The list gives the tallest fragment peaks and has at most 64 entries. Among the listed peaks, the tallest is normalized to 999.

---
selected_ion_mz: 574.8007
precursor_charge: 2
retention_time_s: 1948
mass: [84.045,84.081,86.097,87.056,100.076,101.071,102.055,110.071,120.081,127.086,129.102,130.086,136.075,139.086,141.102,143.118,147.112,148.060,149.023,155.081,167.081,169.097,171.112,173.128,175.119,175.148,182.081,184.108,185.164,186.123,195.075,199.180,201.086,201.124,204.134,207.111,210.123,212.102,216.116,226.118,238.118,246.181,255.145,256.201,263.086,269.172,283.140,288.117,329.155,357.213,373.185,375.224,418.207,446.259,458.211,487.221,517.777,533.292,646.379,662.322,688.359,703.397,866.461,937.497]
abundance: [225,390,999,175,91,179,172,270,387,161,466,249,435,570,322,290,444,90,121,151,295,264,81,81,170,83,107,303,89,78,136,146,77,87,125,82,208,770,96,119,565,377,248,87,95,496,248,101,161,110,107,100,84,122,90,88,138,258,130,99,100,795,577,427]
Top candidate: [+57.0215]-GPAYGLSAEVK, 80%
Neutral mass: 1147.587 Da
Peak assignments: 84.05: immonium E-18, 84.08: immonium K-17, 86.10: immonium L/I, 87.06: a1, 102.06: immonium E, 129.10: y1-18, 130.09: y1-17, 136.08: immonium Y, 141.10: PA-28 internal, 143.12: GL-28 internal, 147.11: y1, 169.10: PA internal, 171.11: GL internal, 173.13: LS-28 internal, 184.11: a2, 201.09: AE internal, 201.12: LS internal, 212.10: b2, 246.18: y2, 255.15: a3, 283.14: b3, 288.12: SAE internal, 357.21: y3-18, 375.22: y3, 446.26: y4, 517.78: y10^2+, 533.29: y5, 646.38: y6, 703.40: y7, 866.46: y8, 937.50: y9

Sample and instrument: Sample conditions: material: lung. Cleaved with trypsin. The fragments were produced by HCD.